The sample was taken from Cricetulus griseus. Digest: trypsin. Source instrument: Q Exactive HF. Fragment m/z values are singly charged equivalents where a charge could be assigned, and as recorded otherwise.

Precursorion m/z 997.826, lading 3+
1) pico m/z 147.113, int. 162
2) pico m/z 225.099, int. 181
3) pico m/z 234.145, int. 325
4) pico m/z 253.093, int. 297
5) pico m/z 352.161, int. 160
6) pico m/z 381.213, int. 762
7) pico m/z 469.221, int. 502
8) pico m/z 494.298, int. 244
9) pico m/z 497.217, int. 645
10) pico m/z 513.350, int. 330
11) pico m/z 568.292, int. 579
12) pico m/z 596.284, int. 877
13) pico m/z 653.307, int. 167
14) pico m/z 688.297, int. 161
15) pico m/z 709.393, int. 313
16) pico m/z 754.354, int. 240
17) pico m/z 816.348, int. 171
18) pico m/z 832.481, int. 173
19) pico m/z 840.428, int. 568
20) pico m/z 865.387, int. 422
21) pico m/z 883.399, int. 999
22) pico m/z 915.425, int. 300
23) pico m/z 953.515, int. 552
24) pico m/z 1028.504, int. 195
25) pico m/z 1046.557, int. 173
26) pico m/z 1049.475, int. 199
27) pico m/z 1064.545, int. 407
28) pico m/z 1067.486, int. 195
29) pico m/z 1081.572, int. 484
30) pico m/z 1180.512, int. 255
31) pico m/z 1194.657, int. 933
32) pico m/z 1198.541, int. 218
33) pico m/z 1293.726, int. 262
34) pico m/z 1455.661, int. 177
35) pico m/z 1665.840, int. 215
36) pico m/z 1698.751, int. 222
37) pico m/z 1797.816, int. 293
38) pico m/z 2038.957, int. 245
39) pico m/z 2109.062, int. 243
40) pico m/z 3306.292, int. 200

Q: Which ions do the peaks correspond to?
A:
- 147.11: y1
- 234.15: y2
- 381.21: y3
- 494.30: y4
- 709.39: y6
- 840.43: y7
- 953.52: y8
- 1081.57: y9
- 1194.66: y10
- 1293.73: y11
- 1665.84: y14
- 2109.06: y18
- 497.22: b4
- 596.28: b5
- 653.31: b6
- 754.35: b7
- 883.40: b8
- 1067.49: b10
- 1455.66: b13
- 1698.75: b15
- 1797.82: b16
- 2038.96: b18
- 1064.55: y9-NH3
- 865.39: b8-H2O
- 1049.48: b10-H2O
- 1180.51: b11-H2O
- 469.22: a4
- 568.29: a5
- 225.10: internal DH-CO
- 253.09: internal DH
- 352.16: internal DHV
- 688.30: internal PSMKED

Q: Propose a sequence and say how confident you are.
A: LMDHVGTEPSMKEDQVIQLMNTIFSK
P(correct): 0.99

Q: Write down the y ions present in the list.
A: y1, y2, y3, y4, y6, y7, y8, y9, y10, y11, y14 and y18.